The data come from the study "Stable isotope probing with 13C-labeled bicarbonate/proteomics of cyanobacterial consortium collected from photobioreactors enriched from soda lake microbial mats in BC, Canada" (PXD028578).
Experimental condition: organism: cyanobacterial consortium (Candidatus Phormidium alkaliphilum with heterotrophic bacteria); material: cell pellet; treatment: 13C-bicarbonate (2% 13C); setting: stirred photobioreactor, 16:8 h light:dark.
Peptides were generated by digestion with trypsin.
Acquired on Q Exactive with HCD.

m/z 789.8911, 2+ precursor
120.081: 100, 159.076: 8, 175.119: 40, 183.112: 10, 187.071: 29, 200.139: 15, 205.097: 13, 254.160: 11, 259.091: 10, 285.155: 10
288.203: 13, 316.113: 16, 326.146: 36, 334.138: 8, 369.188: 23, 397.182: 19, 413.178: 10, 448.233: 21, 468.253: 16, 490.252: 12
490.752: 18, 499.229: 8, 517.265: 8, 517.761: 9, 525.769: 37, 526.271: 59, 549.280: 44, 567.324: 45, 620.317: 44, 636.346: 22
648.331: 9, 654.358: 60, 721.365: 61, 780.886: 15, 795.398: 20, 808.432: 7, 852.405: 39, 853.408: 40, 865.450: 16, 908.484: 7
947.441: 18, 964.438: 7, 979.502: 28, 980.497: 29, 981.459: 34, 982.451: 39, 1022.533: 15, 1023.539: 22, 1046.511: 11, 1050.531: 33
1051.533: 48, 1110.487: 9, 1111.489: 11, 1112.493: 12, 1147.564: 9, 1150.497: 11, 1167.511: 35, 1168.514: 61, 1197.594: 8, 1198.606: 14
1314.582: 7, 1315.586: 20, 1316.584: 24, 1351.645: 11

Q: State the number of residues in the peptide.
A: The peptide is 15 residues long.

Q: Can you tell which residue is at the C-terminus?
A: It is arginine (R).

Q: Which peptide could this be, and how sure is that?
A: QVGEGEAIFGTVTDR
Est. probability: 99%
Runners-up: none

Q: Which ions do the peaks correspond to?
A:
- F immonium, 120.081
- y1, 175.119
- a2, 200.139
- b3, 285.155
- y6, 648.331
- precursor-18^2+, 780.886
- y7, 795.398
- y8, 908.484
- y11-18, 1147.564
- y13, 1351.645
Apparently also in the isolation window: RPDVVSPGGNAFGEEMTATC[Carbamidomethyl]LR/3 at m/z 788.71, with b2 254.160, y2 288.203, b3 369.188, y3 448.233, b4 468.253, y4 549.280, b5 567.324, y5 620.317, b6 654.358, y6 721.365, b8 808.432, y7 852.405, b9 865.450, b11 1050.531, y9 1110.487, y10 1167.511, b12 1197.594, y11 1314.582